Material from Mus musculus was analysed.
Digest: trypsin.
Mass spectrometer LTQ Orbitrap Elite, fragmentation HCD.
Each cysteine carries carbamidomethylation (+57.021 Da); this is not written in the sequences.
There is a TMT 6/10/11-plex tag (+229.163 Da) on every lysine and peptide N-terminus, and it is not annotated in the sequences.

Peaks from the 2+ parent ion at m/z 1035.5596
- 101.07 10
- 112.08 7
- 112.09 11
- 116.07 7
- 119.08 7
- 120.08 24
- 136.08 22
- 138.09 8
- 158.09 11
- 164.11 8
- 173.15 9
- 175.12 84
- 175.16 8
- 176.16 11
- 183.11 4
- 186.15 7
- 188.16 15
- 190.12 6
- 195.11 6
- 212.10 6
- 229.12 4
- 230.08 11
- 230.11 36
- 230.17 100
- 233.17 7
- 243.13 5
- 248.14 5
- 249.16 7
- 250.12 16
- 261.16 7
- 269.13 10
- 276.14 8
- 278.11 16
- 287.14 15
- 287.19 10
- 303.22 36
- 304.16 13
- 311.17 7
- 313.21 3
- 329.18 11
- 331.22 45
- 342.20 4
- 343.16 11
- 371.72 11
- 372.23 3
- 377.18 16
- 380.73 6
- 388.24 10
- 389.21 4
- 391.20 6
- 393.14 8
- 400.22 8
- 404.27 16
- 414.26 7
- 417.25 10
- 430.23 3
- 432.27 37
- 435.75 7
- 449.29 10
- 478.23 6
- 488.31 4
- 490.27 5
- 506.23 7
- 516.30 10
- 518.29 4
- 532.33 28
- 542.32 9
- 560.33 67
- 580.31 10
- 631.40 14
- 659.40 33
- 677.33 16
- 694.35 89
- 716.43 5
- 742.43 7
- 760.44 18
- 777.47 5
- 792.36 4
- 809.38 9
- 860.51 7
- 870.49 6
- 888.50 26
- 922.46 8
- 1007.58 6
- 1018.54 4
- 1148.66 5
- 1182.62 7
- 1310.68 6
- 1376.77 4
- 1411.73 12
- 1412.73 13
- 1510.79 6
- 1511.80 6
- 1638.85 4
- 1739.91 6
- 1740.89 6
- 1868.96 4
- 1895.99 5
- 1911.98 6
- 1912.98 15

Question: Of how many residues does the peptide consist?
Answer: It has 15 residues.

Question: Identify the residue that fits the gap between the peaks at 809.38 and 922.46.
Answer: The gap equals 113.08 and corresponds to leucine or isoleucine (L/I), which has a residue mass of 113.08.

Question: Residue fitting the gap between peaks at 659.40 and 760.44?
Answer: The gap is 101.04, which matches threonine (T), residue mass 101.05.

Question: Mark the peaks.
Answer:
175.12 y1+
304.16 y2+
417.25 y3+
580.31 y4+
694.35 y5+
809.38 y6+
922.46 y7+
1182.62 y9+
1310.68 y10+
1411.73 y11+
1510.79 y12+
1638.85 y13+
1739.91 y14+
331.22 b1+
432.27 b2+
560.33 b3+
659.40 b4+
760.44 b5+
888.50 b6+
1148.66 b8+
1376.77 b10+
1895.99 b14+
158.09 y1-NH3+
287.14 y2-NH3+
400.22 y3-NH3+
677.33 y5-NH3+
792.36 y6-NH3+
414.26 b2-H2O+
542.32 b3-H2O+
742.43 b5-H2O+
870.49 b6-H2O+
1018.54 b7-NH3+
303.22 a1+
404.27 a2+
532.33 a3+
631.40 a4+
860.51 a6+
212.10 TQ-H2O internal
229.12 LD internal
230.08 DN internal
230.11 TQ internal
233.17 FI-CO internal
243.13 IE internal
248.14 QF-CO internal
250.12 NY-CO internal
261.16 FI internal
276.14 QF internal
278.11 NY internal
311.17 TQV-H2O internal
329.18 TQV internal
342.20 ILD internal
343.16 LDN internal
377.18 TQF internal
391.20 NYI internal
393.14 DNY internal
430.23 TQVT internal
490.27 TQFI internal
506.23 LDNY internal
101.07 imm Q
112.09 imm R-NH3
120.08 imm F
136.08 imm Y
230.17 tag ion
1412.73 y11+ iso1
1511.80 y12+ iso1

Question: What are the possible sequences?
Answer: TTQVTQFILDNYIER (confidence 0.99)